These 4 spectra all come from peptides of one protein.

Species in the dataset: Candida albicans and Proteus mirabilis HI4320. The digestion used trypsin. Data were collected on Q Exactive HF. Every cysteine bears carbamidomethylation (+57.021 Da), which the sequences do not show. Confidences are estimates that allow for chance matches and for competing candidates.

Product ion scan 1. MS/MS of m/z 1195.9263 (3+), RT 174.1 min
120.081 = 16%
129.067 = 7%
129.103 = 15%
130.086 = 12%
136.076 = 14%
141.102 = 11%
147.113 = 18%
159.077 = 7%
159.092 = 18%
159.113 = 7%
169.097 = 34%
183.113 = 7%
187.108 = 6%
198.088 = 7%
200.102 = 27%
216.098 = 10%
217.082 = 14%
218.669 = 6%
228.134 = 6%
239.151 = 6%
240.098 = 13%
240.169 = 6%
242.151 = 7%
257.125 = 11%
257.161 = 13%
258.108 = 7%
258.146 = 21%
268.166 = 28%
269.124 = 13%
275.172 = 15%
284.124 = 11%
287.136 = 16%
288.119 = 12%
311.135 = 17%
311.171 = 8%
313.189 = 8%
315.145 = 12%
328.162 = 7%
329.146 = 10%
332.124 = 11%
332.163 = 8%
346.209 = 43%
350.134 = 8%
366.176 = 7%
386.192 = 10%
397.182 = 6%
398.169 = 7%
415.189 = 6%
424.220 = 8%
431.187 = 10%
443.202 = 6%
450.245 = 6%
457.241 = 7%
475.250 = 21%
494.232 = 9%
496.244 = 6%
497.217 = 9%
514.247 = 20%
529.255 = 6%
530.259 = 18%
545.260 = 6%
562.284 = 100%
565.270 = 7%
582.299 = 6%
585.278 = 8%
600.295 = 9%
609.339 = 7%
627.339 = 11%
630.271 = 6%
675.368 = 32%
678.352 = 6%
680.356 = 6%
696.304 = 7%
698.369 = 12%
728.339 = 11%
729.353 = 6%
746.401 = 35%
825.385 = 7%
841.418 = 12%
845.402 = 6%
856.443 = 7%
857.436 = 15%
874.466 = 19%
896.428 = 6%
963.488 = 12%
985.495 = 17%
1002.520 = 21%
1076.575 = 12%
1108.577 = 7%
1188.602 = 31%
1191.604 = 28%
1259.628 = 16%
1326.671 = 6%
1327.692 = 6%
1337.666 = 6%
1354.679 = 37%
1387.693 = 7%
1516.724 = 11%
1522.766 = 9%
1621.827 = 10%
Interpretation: GASAQVLAQHLDYPAVFDSVEQAWQQAISEAQK, probability 99%
What each peak is:
562.284: y5
346.209: y3
1354.679: b13
746.401: y7
169.097: PA internal
675.368: y6
1188.602: y10
268.166: PAV internal
1191.604: b12
200.102: AQ internal
475.250: y4
1002.520: y9
258.146: y2-NH3
874.466: y8
159.092: imm(W)
530.259: PAVFD internal
147.113: y1
985.495: y9-NH3
311.135: EQA-H2O internal
120.081: imm(F)
287.136: b4
1259.628: y11
275.172: y2
857.436: y8-NH3
129.103: y1-H2O
217.082: SE internal
136.076: imm(Y)
240.098: EQ-H2O internal
257.161: y2-H2O
269.124: b4-H2O
130.086: y1-NH3
963.488: b10
288.119: SEA internal
1076.575: b11
315.145: WQ internal
257.125: QQ internal
627.339: b7
332.124: FDS-H2O internal
141.102: PA-CO internal
1516.724: y13
329.146: EQA internal
1621.827: b16
216.098: b3
1522.766: b15
494.232: QHLD internal
350.134: FDS internal
313.189: LAQ internal
1387.693: y12
258.108: EQ internal
457.241: y4-H2O
129.067: b2
198.088: b3-H2O
609.339: b7-H2O
159.077: AS internal
856.443: y8-H2O
159.113: SV-CO internal
328.162: QQA internal
366.176: HLD internal
398.169: b5-NH3
1326.671: a13
187.108: SV internal
496.244: b6-H2O
397.182: b5-H2O
228.134: QV internal
450.245: LAQH internal
443.202: WQQ internal
545.260: y5-NH3
415.189: b5
1337.666: b13-NH3

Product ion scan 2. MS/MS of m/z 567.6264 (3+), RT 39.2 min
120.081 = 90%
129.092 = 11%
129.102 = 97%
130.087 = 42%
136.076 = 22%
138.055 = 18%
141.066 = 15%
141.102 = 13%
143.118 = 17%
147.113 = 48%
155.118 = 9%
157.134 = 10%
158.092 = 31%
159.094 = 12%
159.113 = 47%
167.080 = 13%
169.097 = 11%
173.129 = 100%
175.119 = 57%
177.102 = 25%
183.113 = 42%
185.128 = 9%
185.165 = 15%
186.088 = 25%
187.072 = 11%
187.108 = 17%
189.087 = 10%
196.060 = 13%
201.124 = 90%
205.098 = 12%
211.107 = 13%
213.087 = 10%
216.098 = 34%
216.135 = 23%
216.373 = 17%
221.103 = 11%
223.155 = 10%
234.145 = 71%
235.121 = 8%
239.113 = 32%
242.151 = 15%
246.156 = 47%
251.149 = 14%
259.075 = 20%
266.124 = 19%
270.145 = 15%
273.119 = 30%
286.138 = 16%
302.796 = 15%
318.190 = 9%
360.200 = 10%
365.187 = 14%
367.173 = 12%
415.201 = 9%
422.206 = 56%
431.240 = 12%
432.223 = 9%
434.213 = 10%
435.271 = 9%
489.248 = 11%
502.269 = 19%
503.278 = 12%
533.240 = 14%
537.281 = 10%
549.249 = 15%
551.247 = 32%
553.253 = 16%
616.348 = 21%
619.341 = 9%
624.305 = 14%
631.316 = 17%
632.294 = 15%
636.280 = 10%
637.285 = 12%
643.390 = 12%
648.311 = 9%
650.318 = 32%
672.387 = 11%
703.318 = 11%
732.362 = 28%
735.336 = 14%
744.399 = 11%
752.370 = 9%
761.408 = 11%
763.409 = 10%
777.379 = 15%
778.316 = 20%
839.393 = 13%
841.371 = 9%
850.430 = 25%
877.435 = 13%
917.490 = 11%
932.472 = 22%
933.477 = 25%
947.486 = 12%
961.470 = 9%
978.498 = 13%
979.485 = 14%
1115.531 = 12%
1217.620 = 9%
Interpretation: VSQGITHQSIVEGMSK, probability 99%
What each peak is:
129.102: y1-H2O
234.145: y2
422.206: y4
147.113: y1
159.113: a2
130.087: y1-NH3
650.318: y6
551.247: y5
273.119: SQG internal
850.430: y8
216.135: y2-H2O
187.108: b2
286.138: VEG internal
533.240: y5-H2O
365.187: y3
978.498: y9
1115.531: y10
367.173: THQ internal
169.097: b2-H2O
763.409: y7
961.470: y9-NH3

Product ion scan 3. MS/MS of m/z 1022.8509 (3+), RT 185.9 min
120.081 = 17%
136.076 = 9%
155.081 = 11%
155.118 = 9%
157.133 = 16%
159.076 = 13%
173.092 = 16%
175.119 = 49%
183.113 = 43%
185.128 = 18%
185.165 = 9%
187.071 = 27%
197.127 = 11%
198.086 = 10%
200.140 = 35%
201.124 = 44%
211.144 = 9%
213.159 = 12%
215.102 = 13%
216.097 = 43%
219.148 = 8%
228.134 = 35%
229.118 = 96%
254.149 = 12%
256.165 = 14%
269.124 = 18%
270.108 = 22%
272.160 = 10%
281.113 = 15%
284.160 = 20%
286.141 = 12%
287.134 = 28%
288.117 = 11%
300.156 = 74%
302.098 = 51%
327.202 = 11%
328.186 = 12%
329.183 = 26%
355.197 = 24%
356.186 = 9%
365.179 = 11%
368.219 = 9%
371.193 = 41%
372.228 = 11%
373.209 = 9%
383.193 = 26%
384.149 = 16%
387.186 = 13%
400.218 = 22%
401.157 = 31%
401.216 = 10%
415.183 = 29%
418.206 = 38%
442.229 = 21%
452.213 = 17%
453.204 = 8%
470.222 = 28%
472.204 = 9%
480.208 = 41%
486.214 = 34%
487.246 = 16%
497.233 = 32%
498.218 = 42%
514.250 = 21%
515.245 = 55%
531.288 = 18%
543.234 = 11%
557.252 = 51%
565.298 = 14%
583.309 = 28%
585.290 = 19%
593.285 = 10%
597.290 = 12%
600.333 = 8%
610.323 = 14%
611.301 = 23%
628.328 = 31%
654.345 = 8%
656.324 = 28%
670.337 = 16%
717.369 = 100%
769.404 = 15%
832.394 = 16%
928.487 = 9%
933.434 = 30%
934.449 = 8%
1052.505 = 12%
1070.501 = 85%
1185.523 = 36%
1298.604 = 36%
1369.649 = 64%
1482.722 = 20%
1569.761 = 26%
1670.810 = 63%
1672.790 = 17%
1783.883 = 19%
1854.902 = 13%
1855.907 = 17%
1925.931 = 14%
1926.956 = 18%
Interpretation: LDATNIVDADIAAITSIALDHTDWLGADR, probability 99%
What each peak is:
717.369: y6
229.118: b2
1070.501: y9
300.156: b3
1369.649: y12
1670.810: y15
515.245: b5
302.098: DAD internal
175.119: y1
201.124: a2
216.097: TN internal
498.218: b5-NH3
371.193: ADIA internal
418.206: y4
1185.523: y10
1298.604: y11
200.140: NI-CO internal
228.134: NI internal
497.233: b5-H2O
628.328: b6
933.434: y8
415.183: DADI internal
287.134: ATN internal
187.071: DA internal
383.193: b4-H2O
1569.761: y14
329.183: TNI internal
611.301: b6-NH3
270.108: DAT-H2O internal
400.218: ATNI internal
442.229: NIVD internal
1482.722: y13
1783.883: y16
269.124: ATN-H2O internal
531.288: y5
185.128: IA internal
1855.907: y17 13C
157.133: IA-CO internal
173.092: AT internal
832.394: y7
256.165: IAA internal
610.323: b6-H2O
1854.902: y17
215.102: VD internal
159.076: DA-CO internal
328.186: IVD internal
1052.505: y9-H2O
213.159: IV internal
286.141: VDA internal
288.117: DAT internal
155.081: AT-H2O internal
327.202: NIV internal
272.160: a3
198.086: TN-H2O internal
185.165: IV-CO internal
373.209: AITS internal
600.333: a6

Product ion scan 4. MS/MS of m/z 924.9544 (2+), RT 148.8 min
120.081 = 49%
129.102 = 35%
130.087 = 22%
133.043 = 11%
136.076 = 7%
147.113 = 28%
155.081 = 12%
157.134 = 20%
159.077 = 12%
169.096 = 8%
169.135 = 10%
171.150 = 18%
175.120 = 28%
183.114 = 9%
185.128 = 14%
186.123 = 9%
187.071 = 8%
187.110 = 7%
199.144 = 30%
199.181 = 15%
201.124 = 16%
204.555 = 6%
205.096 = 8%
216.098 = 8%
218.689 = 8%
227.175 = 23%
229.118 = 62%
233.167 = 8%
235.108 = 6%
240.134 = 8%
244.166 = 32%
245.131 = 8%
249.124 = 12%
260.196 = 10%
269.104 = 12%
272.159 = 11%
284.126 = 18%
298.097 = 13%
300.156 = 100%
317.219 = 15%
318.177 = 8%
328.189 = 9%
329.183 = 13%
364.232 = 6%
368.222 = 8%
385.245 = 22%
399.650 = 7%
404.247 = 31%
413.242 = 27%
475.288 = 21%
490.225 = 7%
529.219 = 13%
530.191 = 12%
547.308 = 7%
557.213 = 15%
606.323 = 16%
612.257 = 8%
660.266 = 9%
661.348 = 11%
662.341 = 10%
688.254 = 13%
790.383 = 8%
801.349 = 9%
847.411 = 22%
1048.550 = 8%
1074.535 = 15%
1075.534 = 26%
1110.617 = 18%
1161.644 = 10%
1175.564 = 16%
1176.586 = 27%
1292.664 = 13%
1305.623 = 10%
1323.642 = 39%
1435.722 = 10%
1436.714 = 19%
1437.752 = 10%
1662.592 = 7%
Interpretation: GTTCHMLESILMASGLK, probability 99%
What each peak is:
129.102: y1-H2O
404.247: y4
147.113: y1
130.087: y1-NH3
475.288: y5
606.323: y6
317.219: y3
557.213: b5
529.219: a5
688.254: b6
159.077: b2
133.043: imm(C(cam))
1161.644: y11
260.196: y2
801.349: b7
1048.550: y10

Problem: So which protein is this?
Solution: Dihydrofolate synthase/folylpolyglutamate synthase (folC, B4EZF4, Proteus mirabilis).

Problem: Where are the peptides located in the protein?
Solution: GTTCHMLESILMASGLK (62-78), LDATNIVDADIAAITSIALDHTDWLGADR (154-182), VSQGITHQSIVEGMSK (276-291), GASAQVLAQHLDYPAVFDSVEQAWQQAISEAQK (372-404).

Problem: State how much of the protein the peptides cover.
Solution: A total of 95 of 432 residues (22%).